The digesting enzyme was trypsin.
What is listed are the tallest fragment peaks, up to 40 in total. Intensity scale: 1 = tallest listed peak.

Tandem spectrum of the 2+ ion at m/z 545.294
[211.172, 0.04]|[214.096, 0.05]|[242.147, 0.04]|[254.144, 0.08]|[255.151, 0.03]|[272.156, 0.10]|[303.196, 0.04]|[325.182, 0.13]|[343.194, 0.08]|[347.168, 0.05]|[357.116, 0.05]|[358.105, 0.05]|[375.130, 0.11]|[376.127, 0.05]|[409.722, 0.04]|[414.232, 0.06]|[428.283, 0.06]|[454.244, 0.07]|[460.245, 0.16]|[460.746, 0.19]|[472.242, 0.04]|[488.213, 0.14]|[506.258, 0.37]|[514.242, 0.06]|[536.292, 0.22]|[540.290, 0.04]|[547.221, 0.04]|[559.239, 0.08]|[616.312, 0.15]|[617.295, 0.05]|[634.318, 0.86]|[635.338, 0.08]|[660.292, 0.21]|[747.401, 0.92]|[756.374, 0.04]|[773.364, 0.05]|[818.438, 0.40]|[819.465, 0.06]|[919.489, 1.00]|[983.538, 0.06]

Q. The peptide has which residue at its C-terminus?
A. Lysine (K).

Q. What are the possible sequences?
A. GITAIQMDIK
Assignment confidence: highly likely
Runners-up: GITALQMDIK - less likely
The I/L forms fit the peaks equally well.

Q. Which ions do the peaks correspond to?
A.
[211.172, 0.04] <unassigned>|[214.096, 0.05] <unassigned>|[242.147, 0.04] <int IQ>|[254.144, 0.08] <b3-H2O>|[255.151, 0.03] <unassigned>|[272.156, 0.10] <b3>|[303.196, 0.04] <unassigned>|[325.182, 0.13] <b4-H2O>|[343.194, 0.08] <b4>|[347.168, 0.05] <unassigned>|[357.116, 0.05] <unassigned>|[358.105, 0.05] <unassigned>|[375.130, 0.11] <int QMD>|[376.127, 0.05] <unassigned>|[409.722, 0.04] <y7^2+>|[414.232, 0.06] <int TAIQ>|[428.283, 0.06] <unassigned>|[454.244, 0.07] <unassigned>|[460.245, 0.16] <y8^2+>|[460.746, 0.19] <y8^2+ iso1>|[472.242, 0.04] <unassigned>|[488.213, 0.14] <int IQMD>|[506.258, 0.37] <y4>|[514.242, 0.06] <unassigned>|[536.292, 0.22] <prec-H2O^2+>|[540.290, 0.04] <unassigned>|[547.221, 0.04] <unassigned>|[559.239, 0.08] <unassigned>|[616.312, 0.15] <y5-H2O>|[617.295, 0.05] <y5-NH3>|[634.318, 0.86] <y5>|[635.338, 0.08] <unassigned>|[660.292, 0.21] <unassigned>|[747.401, 0.92] <y6>|[756.374, 0.04] <unassigned>|[773.364, 0.05] <unassigned>|[818.438, 0.40] <y7>|[819.465, 0.06] <unassigned>|[919.489, 1.00] <y8>|[983.538, 0.06] <unassigned>

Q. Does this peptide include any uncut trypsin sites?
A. The peptide contains none.